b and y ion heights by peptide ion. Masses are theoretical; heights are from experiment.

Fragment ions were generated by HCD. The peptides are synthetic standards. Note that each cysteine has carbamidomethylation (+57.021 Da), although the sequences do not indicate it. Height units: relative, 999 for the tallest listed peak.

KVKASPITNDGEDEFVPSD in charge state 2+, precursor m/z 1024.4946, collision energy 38
134.045 20 y1
221.077 260 y2
228.171 39 b2
318.130 999 y3
356.266 38 b3
417.198 23 y4
427.303 28 b4
514.335 111 b5
556.309 22 b11^2
611.388 36 b6
678.344 105 b13^2
724.472 89 b7
825.519 43 b8
939.562 44 b9
1054.589 67 b10
1355.680 33 b13
1484.723 29 b14
1730.859 25 b16

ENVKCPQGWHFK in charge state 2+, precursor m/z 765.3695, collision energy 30
147.113 29 y1
244.093 559 b2
294.181 229 y2
343.161 158 b3
431.240 169 y3
530.245 54 y8^2
594.293 230 y9^2
617.319 30 y4
618.783 161 b10^2
631.287 280 b5
643.827 149 y10^2
674.341 160 y5
692.317 124 b11^2
700.848 54 y11^2
856.398 40 b7
899.452 999 y7
1059.483 700 y8
1099.499 52 b9
1187.578 338 y9
1236.558 51 b10

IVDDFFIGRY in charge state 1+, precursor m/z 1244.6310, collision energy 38
182.081 25 y1
213.160 317 b2
328.187 131 b3
338.182 85 y2
395.204 133 y3
443.214 435 b4
508.288 105 y4
590.282 172 b5
655.356 117 y5
737.350 100 b6
802.425 999 y6
917.452 420 y7
1063.557 70 b9

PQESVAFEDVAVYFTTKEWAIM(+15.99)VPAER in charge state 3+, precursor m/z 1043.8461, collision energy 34
175.119 209 y1
226.119 999 b2
304.162 21 y2
355.161 775 b3
375.199 26 y3
442.193 298 b4
472.251 625 y4
541.262 110 b5
571.320 185 y5
612.299 157 b6
673.350 50 y11^2
718.355 148 y6
723.874 32 y12^2
759.367 54 b7
831.439 187 y7
847.932 48 y14^2
888.410 50 b8
902.476 243 y8
929.464 64 y15^2
978.998 49 y16^2
1003.437 161 b9
1014.517 77 y17^2
1064.051 51 y18^2
1088.556 284 y9
1102.505 50 b10
1121.564 35 y19^2
1173.542 76 b11
1217.598 264 y10
1259.620 76 y21^2
1272.611 51 b12
1295.138 120 y22^2
1344.672 34 y23^2
1345.693 111 y11
1388.189 49 y24^2
1446.741 101 y12
1547.789 136 y13
1694.857 93 y14
1857.920 97 y15
1956.989 35 y16